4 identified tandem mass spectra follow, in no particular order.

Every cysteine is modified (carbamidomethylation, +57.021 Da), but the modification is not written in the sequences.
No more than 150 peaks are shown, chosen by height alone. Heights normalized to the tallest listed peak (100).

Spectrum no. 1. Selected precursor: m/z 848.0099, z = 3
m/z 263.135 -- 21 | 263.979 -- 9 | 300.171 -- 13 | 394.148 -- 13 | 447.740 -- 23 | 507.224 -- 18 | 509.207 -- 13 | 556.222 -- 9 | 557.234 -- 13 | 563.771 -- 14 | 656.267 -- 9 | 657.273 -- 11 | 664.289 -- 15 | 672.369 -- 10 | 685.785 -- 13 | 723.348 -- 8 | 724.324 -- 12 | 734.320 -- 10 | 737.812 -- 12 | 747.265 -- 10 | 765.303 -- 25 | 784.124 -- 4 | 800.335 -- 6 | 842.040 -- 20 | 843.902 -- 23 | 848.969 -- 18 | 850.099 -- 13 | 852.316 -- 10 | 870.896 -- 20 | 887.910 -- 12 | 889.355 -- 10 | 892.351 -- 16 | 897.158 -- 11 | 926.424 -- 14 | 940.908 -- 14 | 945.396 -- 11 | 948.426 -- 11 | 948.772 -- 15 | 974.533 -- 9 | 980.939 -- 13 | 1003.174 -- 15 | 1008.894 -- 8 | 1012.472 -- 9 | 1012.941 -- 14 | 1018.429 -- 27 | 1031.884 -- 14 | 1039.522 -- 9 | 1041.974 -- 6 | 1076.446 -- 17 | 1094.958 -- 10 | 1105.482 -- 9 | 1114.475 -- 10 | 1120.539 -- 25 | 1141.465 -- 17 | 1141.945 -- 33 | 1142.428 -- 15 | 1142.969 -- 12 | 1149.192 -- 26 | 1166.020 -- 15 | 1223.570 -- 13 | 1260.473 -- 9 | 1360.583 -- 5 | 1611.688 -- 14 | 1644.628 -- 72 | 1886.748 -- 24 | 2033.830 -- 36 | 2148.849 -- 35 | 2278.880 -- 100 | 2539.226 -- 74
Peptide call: VYMDFLEDCCSRENPAGCYR
P(correct): 90%
Ions assigned:
- y12++, 765.303
- y13, 1644.628
- y15, 1886.748
- y16, 2033.830
- y17, 2148.849
- b2, 263.135
- b4, 509.207
- b5, 656.267
- y9-NH3, 1105.482
- y16-NH3++, 1008.894
- internal MDFL, 507.224

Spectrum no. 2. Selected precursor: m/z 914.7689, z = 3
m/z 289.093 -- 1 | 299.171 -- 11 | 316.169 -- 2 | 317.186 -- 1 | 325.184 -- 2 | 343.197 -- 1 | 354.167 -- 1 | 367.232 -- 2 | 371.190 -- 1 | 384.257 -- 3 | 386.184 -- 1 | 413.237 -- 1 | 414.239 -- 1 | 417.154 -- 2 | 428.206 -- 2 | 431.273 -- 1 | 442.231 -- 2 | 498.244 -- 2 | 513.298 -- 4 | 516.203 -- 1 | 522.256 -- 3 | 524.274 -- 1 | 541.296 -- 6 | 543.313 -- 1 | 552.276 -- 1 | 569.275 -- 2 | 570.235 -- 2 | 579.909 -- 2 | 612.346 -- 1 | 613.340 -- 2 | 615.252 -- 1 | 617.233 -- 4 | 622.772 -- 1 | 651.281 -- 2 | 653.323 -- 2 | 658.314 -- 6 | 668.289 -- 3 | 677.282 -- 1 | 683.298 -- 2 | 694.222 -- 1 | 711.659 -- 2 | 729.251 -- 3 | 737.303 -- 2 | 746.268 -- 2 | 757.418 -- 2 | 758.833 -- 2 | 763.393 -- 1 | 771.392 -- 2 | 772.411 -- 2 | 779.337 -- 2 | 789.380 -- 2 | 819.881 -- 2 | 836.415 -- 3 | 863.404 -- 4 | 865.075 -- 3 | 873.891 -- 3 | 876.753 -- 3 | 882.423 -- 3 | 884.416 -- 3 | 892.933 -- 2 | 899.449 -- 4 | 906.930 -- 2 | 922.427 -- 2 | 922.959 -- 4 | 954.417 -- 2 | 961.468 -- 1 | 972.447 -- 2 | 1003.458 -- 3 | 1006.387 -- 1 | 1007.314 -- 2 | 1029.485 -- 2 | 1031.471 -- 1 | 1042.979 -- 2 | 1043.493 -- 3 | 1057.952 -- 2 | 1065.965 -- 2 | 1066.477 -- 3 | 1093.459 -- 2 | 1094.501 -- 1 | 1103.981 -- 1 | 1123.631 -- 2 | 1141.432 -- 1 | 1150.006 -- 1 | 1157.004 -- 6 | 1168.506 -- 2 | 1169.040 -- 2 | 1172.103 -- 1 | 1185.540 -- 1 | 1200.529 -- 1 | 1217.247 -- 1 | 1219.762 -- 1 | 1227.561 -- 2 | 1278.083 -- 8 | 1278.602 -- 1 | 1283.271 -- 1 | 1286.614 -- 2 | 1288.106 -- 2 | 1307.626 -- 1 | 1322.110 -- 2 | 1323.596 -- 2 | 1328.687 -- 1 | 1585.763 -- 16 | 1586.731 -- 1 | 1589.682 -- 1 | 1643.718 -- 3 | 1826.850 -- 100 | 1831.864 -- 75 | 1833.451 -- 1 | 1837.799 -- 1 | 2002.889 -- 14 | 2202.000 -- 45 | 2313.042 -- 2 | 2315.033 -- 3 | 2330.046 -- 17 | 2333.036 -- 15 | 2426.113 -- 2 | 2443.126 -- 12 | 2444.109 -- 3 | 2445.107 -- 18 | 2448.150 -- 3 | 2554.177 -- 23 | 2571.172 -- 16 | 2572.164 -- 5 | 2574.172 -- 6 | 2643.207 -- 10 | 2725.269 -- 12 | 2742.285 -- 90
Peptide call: VAQLEAQCQEPCKDSVQIHDTTGK
P(correct): 90%
Ions assigned:
- y6, 658.314
- y7, 771.392
- y8, 899.449
- y12, 1328.687
- y14, 1585.763
- y17, 2002.889
- y18++, 1065.965
- y19, 2202.000
- y22++, 1286.614
- y23, 2643.207
- y23++, 1322.110
- b3, 299.171
- b5, 541.296
- b6, 612.346
- b16++, 922.427
- b18++, 1042.979
- b20++, 1169.040
- y20-H2O, 2313.042
- y20-H2O++, 1157.004
- y21-H2O, 2426.113
- y22-H2O, 2554.177
- y22-NH3++, 1278.083
- b5-NH3, 524.274
- b8-H2O, 882.423
- a5, 513.298
- precursor, 2742.285
- internal QLE, 371.190
- internal PCK, 386.184
- internal QCQ, 417.154
- internal AQLE, 442.231

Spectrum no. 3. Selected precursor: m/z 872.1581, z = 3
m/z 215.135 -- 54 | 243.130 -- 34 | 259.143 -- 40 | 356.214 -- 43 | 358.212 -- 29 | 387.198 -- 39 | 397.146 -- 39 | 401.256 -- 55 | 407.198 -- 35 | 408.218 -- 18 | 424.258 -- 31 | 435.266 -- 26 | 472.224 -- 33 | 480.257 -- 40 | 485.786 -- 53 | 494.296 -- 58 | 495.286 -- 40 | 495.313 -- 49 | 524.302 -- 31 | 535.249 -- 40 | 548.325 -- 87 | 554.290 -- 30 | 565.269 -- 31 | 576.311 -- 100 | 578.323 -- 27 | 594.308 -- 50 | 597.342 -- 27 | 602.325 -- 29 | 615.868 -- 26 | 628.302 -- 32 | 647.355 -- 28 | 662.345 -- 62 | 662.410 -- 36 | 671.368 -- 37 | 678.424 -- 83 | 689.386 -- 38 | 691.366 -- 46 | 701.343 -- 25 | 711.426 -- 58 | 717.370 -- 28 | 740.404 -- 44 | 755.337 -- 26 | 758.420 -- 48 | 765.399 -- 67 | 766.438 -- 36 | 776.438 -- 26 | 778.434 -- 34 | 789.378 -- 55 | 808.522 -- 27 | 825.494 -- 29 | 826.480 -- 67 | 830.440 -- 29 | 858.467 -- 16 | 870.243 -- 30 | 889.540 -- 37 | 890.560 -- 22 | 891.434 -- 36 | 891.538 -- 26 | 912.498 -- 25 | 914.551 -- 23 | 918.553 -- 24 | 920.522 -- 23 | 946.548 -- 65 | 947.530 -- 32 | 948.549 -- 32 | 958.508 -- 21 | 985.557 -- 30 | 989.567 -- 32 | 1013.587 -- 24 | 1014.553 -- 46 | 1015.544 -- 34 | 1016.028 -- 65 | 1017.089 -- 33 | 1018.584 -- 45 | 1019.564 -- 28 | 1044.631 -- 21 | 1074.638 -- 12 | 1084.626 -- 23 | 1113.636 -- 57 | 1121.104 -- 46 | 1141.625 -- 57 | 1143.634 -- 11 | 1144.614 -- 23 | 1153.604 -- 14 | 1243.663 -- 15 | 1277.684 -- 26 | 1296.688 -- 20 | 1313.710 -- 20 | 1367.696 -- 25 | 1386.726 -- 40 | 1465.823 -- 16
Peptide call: ELIPLAFFISVAATGATSFALYALK
P(correct): 90%
Ions assigned:
- y4, 494.296
- y6, 678.424
- y7, 825.494
- y11, 1141.625
- y13, 1313.710
- b2, 243.130
- b3, 356.214
- b9, 1044.631
- y13-NH3, 1296.688
- y14-NH3, 1367.696
- y15-H2O, 1465.823
- y22-H2O++, 1121.104
- b4-H2O, 435.266
- b7-H2O, 766.438
- b10-H2O, 1113.636
- a2, 215.135

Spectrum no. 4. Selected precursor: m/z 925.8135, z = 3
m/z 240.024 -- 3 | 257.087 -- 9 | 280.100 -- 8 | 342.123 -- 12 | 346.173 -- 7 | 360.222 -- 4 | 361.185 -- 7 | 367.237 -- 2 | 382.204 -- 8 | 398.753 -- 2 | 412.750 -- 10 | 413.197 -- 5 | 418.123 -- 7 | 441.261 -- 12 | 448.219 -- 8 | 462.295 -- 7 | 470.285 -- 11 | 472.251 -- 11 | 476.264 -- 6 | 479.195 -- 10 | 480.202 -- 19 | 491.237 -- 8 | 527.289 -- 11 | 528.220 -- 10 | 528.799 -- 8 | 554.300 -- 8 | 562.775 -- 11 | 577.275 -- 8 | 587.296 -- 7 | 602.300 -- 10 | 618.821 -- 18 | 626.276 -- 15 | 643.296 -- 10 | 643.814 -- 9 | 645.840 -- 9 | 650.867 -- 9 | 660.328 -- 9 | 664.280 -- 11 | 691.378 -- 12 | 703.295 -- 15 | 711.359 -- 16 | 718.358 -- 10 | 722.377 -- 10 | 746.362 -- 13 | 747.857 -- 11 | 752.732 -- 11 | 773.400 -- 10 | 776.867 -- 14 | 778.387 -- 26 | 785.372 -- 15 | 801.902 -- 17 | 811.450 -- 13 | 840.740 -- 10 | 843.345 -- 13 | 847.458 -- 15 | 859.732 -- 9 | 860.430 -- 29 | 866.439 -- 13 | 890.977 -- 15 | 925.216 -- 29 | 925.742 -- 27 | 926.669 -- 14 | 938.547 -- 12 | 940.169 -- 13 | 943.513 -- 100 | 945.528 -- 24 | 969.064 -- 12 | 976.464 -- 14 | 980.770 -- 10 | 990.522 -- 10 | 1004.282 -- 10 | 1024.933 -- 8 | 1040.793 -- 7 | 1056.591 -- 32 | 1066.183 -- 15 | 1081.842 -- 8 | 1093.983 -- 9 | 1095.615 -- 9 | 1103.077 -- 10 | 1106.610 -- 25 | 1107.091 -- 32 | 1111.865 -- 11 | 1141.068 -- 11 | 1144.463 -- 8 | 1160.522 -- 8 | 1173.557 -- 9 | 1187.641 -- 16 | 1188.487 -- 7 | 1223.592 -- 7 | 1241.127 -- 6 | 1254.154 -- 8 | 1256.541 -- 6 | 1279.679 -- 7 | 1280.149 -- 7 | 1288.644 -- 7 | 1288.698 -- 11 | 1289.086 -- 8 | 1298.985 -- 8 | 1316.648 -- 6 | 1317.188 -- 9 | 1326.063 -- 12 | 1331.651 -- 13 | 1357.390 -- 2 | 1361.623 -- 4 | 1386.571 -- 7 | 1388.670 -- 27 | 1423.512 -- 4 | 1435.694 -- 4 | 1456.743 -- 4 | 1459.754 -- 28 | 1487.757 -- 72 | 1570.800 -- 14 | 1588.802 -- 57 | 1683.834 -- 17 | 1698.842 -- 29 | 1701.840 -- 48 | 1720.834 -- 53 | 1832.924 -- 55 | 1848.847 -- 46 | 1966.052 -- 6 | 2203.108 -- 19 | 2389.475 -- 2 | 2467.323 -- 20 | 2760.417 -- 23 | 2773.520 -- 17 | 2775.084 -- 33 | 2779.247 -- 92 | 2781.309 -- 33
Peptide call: KVAGAGAVGLGGDYDGVTMLPVGLEDVSK
P(correct): 90%
Ions assigned:
- y5, 577.275
- y9, 943.513
- y9++, 472.251
- y10, 1056.591
- y10++, 528.799
- y11, 1187.641
- y12, 1288.698
- y19++, 976.464
- b10++, 412.750
- b11++, 441.261
- b12, 938.547
- b13++, 527.289
- b15, 1331.651
- b16, 1388.670
- b17, 1487.757
- b18, 1588.802
- b19++, 860.430
- b20, 1832.924
- y22-H2O, 2203.108
- b18-H2O, 1570.800
- b19-H2O, 1701.840
- a17, 1459.754
- internal LPVG, 367.237

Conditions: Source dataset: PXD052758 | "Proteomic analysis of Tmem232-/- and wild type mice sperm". Taxon: Mus musculus. The study asks how loss of the transmembrane protein TMEM232 causes immotile, malformed sperm and male infertility in mice. Sperm from caudal epididymides of three Tmem232 knockout and three wild-type adult mice were compared by TMT-labelled quantitative proteomics. Cleaved with trypsin. The spectra were recorded on timsTOF Pro. The software merged each recognised isotope cluster into one peak at charge 1.